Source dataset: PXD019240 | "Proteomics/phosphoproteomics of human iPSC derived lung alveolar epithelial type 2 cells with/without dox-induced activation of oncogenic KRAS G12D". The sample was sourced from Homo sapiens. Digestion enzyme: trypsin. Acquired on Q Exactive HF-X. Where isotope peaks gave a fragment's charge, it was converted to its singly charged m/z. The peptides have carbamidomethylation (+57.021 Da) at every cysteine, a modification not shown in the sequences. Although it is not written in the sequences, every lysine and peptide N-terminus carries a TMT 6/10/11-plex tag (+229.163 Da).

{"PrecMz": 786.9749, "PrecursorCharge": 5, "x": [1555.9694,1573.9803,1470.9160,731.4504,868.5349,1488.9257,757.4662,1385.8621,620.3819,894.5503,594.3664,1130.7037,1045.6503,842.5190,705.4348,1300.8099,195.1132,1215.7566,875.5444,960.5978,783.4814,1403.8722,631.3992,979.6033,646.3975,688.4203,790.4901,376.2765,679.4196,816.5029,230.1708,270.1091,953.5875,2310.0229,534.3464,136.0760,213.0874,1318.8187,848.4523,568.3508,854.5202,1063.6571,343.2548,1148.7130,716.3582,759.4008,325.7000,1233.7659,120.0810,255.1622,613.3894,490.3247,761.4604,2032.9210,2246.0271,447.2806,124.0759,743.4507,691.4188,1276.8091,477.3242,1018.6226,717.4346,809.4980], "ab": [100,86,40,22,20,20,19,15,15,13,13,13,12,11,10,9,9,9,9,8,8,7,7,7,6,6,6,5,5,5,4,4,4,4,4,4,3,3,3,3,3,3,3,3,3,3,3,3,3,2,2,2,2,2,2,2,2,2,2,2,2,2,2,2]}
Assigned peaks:
immonium F: 120.0810
immonium Y: 136.0760
whole tag: 230.1708
b(1)+: 343.2548
y(1)+: 376.2765
y(2)+: 477.3242
b(2)+: 490.3247
y(3)+: 534.3464
y(4)-H2O+: 613.3894
y(4)+: 631.3992
y(5)+: 688.4203
y(6)+: 848.4523
b(16)+: 2032.9210
b(18)-CH4SO+: 2246.0271
b(18)+: 2310.0229
Candidates, best first: {"LFPNSLDQTDM[+15.9949]HGDSEYNIMFGPDICGPGTK": 0.85, "other": 0.15}
Monoisotopic mass: 3929.8316 Da
From protein: Calreticulin (CALR, P27797)